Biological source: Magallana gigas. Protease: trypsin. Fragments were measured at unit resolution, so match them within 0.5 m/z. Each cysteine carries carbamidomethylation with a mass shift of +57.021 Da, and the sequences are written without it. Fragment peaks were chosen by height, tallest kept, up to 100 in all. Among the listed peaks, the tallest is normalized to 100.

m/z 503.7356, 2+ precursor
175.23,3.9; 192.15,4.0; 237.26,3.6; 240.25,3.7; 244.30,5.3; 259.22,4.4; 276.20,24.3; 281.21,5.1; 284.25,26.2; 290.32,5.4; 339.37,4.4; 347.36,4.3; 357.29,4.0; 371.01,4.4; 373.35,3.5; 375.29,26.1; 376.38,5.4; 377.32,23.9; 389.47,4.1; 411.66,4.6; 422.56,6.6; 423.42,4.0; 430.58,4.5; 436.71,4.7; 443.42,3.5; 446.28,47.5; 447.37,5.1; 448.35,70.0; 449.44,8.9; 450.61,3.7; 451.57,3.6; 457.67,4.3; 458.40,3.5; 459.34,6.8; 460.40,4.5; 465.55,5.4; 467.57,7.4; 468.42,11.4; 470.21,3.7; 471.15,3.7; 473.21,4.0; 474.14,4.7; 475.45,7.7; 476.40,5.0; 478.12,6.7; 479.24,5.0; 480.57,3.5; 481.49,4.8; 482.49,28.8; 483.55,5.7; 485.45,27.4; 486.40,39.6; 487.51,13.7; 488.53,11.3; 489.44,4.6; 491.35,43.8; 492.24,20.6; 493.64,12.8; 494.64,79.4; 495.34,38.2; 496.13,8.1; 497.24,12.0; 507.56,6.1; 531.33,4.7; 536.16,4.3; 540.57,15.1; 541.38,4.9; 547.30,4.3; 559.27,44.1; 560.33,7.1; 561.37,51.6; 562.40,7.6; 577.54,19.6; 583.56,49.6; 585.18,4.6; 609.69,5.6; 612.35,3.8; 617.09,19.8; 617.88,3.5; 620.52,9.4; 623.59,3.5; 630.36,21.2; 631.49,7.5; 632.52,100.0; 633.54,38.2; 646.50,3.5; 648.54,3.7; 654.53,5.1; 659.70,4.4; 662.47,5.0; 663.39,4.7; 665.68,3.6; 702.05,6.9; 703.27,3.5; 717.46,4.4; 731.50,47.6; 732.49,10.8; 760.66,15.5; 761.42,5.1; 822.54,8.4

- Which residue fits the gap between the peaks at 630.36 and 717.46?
  The gap is 87.10, which matches serine (S), residue mass 87.03.

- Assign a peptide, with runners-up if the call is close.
  DCVAIASDR
Match probability: 99%
Alternatives: n/a

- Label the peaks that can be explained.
  y6 632.52
parent-H2O^2 494.64
y4 448.35
y5 561.37
y7 731.50
b4 446.28
b5 559.27
y6 isotope 633.54
b3 375.29
b2 276.20
y3 377.32
b6 630.36
y7 isotope 732.49
y4 isotope 449.44
y5 isotope 562.40
b6 isotope 631.49
b5 isotope 560.33
y2 290.32
b3 isotope 376.38
b4 isotope 447.37
b7 717.46
y1 175.23
b6-H2O 612.35

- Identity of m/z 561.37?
  That peak, m/z 561.37, is y5: the last 5 residues (IASDR), charge 1+.

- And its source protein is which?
  Proteasome subunit beta (A0A8W8MB27), residues 18 to 26; it is shared, with other genes numbering 1.